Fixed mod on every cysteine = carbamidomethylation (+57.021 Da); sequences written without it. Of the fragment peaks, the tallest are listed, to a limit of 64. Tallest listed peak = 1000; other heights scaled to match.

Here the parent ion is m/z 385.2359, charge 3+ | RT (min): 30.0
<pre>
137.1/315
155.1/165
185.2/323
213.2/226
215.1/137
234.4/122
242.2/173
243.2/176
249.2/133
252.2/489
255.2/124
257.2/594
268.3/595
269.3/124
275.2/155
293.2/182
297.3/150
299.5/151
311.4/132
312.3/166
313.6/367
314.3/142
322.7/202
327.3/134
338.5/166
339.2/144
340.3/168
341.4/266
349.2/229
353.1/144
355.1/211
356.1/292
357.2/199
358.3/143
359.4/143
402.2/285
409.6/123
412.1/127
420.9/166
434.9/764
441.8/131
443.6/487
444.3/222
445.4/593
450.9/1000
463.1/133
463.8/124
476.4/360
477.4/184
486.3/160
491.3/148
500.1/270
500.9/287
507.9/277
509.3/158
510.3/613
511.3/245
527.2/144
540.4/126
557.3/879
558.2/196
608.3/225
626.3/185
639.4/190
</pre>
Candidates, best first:
* K(+8)QHLEIELK(+8) | 98%
Chemical formula: C39[13C]12H88N10[15N]4O15
Calculated monoisotopic mass: 1152.6838 Da
Error: +1.8 ppm
Explained intensity: 23%
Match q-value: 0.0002
Source protein: Desmoplakin (DSP, P15924)
Ion assignments: 137.1 y1-H2O+, 155.1 y1+, 268.3 y2+, 322.7 b5++, 402.2 b3+, 443.6 b7++, 445.4 y7++, 509.3 y8++, 510.3 y4+, 511.3 y4+ 13C, 639.4 y5+

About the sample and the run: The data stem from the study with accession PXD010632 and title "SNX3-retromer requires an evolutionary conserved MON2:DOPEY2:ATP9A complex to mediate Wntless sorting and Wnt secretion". Species sampled: Homo sapiens. Conditions of this sample: strain: RPE-1; material: cell lysate; extract: GFP nanotrap immunoprecipitation; silac channels: GFP (light), GFP-SNX3 (medium), GFP-SNX12 (heavy). Digest: trypsin. Instrument: LTQ Orbitrap Velos, CID. Fragment tolerance: 0.5 m/z.